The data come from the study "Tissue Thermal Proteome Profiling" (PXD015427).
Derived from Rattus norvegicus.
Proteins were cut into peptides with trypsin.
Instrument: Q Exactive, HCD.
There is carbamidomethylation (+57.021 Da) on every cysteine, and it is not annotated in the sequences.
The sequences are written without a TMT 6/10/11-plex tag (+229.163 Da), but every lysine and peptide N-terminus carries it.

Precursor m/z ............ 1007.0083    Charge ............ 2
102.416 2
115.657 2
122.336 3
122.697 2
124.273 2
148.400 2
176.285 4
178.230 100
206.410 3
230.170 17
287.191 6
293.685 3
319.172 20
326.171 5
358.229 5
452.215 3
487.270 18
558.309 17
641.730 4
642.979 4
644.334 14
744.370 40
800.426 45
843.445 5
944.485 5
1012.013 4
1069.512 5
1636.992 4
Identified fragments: y(3) +GSR at 319.172; y(6) +PVE at 644.334; y(8) +GV at 800.426; y(11) +GPD at 1069.512; b(1) +G at 287.191; b(2) +A at 358.229; b(3) +E at 487.270; b(4) +A at 558.309; b(6) +AN[Deamidated] at 744.370; b(7) +V at 843.445; b(8) +T at 944.485; PVE internal at 326.171; whole tag at 230.170
Potential peptides:
- GAEAAN[Deamidated]VTGPDGVPVEGSR (confident, 98%)
Modified residues: deamidation on N6
Theoretical neutral mass: 2012.0014 Da
Precursor error: +0.3 ppm
Matched intensity: 59%
Bond coverage: 10 of 18
Precursor neutral mass: 2012.002 Da